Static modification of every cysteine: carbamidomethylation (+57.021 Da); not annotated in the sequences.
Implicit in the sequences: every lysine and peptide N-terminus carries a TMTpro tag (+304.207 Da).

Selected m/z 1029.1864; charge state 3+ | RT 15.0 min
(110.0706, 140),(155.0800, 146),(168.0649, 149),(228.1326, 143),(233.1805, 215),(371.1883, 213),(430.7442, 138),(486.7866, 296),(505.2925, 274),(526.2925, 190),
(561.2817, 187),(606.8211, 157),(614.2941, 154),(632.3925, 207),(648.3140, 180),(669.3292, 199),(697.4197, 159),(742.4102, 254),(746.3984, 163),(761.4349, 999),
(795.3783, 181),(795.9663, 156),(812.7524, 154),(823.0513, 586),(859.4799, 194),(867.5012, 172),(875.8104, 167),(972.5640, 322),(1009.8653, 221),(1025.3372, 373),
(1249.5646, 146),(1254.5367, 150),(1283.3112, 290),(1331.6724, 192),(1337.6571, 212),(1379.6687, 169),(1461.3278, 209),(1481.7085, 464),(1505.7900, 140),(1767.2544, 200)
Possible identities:
- AEPGSLLQEYINSINSCYPEEIVR	fairly confident
Molecular formula: C129[13C]7H214N32[15N]2O45S
Theoretical neutral mass: 3084.5399 Da
Mass error: -0.8 ppm
Protein match: Sperm-associated antigen 6 (SPAG6, O75602)
Measured neutral mass: 3084.537 Da
Order not shown by the fragments: A1-E2, P3-S5, Q8-S13, I14-Y18, P19-R24
Explained peaks:
(110.0706, 140) unknown,(155.0800, 146) unknown,(168.0649, 149) unknown,(228.1326, 143) unknown,(233.1805, 215) unknown,(371.1883, 213) unknown,(430.7442, 138) unknown,(486.7866, 296) unknown,(505.2925, 274) b2,(526.2925, 190) unknown,
(561.2817, 187) unknown,(606.8211, 157) unknown,(614.2941, 154) unknown,(632.3925, 207) unknown,(648.3140, 180) unknown,(669.3292, 199) unknown,(697.4197, 159) unknown,(742.4102, 254) y6,(746.3984, 163) b5,(761.4349, 999) unknown,
(795.3783, 181) unknown,(795.9663, 156) unknown,(812.7524, 154) unknown,(823.0513, 586) unknown,(859.4799, 194) b6,(867.5012, 172) unknown,(875.8104, 167) unknown,(972.5640, 322) b7,(1009.8653, 221) unknown,(1025.3372, 373) unknown,
(1249.5646, 146) y10-NH3,(1254.5367, 150) unknown,(1283.3112, 290) unknown,(1331.6724, 192) unknown,(1337.6571, 212) unknown,(1379.6687, 169) y11,(1461.3278, 209) unknown,(1481.7085, 464) unknown,(1505.7900, 140) unknown,(1767.2544, 200) unknown

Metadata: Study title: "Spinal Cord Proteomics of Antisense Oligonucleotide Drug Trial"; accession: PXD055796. The sample analysed here came from Homo sapiens. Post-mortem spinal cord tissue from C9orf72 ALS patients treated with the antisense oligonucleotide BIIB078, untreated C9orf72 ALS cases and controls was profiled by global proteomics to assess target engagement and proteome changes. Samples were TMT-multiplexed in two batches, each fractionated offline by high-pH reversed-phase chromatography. Sample conditions: run type: fraction series; material: spinal cord tissue; extract: high-pH reversed-phase peptide fraction; fraction: 86. Protease: trypsin. The spectra come from Orbitrap Astral, and fragmentation was by HCD.